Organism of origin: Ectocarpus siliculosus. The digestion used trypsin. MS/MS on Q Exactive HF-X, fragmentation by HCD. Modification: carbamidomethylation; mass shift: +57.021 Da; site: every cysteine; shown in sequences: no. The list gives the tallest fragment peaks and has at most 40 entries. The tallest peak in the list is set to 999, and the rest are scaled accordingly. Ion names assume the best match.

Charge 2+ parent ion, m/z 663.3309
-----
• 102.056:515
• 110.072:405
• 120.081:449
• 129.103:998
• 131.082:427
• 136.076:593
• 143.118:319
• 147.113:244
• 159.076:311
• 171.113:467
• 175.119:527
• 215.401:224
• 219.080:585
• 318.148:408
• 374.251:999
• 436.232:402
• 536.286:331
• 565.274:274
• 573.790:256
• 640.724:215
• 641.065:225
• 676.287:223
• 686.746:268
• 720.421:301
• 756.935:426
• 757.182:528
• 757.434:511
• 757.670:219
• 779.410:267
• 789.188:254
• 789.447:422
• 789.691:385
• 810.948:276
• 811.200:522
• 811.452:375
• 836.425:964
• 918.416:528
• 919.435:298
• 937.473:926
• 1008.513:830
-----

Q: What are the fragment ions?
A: {"175.119": "y1 +R", "436.232": "y4 +GFG", "565.274": "y5 +E", "779.410": "y7 +TL", "836.425": "y8 +G", "937.473": "y9 +T", "1008.513": "y10 +A", "171.113": "b2 +VA", "318.148": "b3 +M(+15.99)", "143.118": "a2", "102.056": "immonium E", "120.081": "immonium F"}

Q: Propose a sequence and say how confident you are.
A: VAM(+15.99)ATGTLEGFGR
Confidence: high
Other possibilities: nothing close

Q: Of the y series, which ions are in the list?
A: y1, y4, y5, y7, y8, y9 and y10.

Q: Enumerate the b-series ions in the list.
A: b2 and b3.

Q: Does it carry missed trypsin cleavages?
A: It has none.